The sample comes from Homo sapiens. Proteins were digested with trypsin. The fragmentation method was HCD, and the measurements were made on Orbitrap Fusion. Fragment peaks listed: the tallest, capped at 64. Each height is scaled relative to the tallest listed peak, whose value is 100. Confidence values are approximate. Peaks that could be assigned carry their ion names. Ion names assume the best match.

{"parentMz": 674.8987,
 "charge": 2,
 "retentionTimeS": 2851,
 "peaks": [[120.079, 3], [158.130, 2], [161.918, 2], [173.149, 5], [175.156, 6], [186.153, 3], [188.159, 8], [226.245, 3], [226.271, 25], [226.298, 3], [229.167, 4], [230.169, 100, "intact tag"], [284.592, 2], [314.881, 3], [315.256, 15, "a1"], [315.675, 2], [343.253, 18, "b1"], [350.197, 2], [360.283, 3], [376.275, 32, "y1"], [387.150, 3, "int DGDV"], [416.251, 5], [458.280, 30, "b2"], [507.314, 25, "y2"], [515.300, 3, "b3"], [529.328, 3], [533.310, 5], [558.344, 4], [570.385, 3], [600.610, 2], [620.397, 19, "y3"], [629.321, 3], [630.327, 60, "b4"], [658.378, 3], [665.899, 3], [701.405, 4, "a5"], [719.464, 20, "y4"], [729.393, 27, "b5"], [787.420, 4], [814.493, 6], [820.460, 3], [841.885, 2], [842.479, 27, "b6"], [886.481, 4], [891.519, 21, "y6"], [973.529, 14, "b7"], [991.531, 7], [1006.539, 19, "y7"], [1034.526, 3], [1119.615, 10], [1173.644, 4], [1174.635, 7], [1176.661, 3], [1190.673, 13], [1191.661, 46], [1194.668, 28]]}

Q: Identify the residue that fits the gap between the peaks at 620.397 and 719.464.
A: The spacing of 99.067 matches valine (V), whose residue mass is 99.068.

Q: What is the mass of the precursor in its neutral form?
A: 1347.783 Da, calculated as (m/z − 1.00728) × 2.

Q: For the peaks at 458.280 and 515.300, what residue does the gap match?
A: The residue mass of glycine (G) is 57.021, which matches the gap of 57.020.

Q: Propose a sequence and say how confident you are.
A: [+229.1629]-LDGDVLMK[+229.1629], 99%

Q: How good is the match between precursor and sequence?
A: Taking 674.8992 as the calculated m/z, the error equals -0.7 ppm.

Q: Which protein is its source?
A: Protein LLP homolog (LLPH, Q9BRT6), residues 35 to 42.

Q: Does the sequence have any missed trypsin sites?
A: None.